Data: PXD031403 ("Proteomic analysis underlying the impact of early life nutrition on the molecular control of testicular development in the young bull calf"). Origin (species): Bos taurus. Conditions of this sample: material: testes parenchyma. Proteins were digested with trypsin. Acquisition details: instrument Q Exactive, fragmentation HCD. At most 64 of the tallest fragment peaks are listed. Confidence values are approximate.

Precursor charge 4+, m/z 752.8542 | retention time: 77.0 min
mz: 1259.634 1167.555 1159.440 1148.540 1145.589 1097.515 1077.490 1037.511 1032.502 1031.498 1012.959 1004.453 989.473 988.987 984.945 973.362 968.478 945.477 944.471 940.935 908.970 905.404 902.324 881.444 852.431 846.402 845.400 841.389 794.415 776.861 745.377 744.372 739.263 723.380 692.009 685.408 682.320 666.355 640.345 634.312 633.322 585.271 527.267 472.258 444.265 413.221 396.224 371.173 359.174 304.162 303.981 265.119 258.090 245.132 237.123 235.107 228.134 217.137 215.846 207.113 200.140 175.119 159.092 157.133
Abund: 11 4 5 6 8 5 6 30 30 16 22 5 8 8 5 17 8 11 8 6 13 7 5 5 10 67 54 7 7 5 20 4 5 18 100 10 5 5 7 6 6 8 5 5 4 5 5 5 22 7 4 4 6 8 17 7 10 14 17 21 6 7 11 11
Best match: TYQGPQSLEEVC(cam)VYHSGVPIFHEGM(ox)K
Match probability: 60%
Lower-ranked matches: anything else (40%)
Precursor neutral mass: 3007.388 Da
Fragment assignments: 237.123 = a2; 265.119 = b2; 1004.453 = b9; 1167.555 = y20++
Likely also present: MINLSVPDTIDER (2+), giving 175.119 = y1; 245.132 = b2; 304.162 = y2; 359.174 = b3; 472.258 = b4; 633.322 = y5; 845.400 = y7; 944.471 = y8; 1031.498 = y9